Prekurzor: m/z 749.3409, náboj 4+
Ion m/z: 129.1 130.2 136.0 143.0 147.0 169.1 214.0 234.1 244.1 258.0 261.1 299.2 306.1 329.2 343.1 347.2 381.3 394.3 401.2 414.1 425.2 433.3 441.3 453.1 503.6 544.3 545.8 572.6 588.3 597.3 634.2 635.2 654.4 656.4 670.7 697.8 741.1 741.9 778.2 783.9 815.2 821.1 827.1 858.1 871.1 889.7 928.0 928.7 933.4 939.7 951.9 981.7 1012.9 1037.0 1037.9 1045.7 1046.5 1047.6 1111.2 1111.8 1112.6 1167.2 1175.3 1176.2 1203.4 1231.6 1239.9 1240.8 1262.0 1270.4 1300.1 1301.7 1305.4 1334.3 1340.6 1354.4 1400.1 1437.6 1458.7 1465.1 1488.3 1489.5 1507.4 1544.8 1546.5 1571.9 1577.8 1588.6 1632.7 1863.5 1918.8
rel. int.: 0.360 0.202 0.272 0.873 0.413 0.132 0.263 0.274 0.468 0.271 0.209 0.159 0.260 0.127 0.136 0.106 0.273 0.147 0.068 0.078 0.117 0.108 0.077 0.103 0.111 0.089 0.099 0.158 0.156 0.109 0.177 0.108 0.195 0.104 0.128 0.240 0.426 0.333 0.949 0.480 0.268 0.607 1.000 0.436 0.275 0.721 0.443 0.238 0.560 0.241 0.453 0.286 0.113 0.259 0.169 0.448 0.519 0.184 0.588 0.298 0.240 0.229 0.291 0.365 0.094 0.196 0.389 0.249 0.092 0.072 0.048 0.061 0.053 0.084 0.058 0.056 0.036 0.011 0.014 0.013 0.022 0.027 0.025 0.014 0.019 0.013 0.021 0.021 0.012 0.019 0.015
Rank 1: AAADGMEQMEMDESRGGTGLRQYYLSK
Estimated probability: 99%
Formula: C123H196N36O45S3
Mass error: +0.9 ppm
Share of listed intensity explained: 42%
Cleavages seen: 14 of 26
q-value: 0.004
Protein match: 26S proteasome regulatory subunit 8 (psmc5.S, Q6AZU7)
Fragment ions:
  827.1 b15++ or y21+++
  143.0 b2+
  889.7 y23+++
  1111.2 y19++
  783.9 y20+++
  1045.7 y18++
  928.0 y24+++
  858.1 y15++
  741.1 y19+++ or y13-H2O++
  147.0 y1+
  1239.9 y21++
  129.1 y1-H2O+
  1175.3 y20++
  234.1 y2+
  136.0 imm. Y
  214.0 b3+
  654.4 y17+++
  572.6 y15+++
  329.2 b4+
  347.2 y3+
  656.4 y5-NH3+
  453.1 b9++
  401.2 y6++
  1305.4 y22++

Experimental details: Taxonomy: Xenopus laevis. Sample details: material: egg extract; extract: biotinylated H3.3 N-terminal tail peptide pull-down, streptavidin beads. Protease: trypsin. Instrument: Orbitrap Fusion, HCD. Low-resolution MS/MS; allow 0.5 m/z on fragment masses.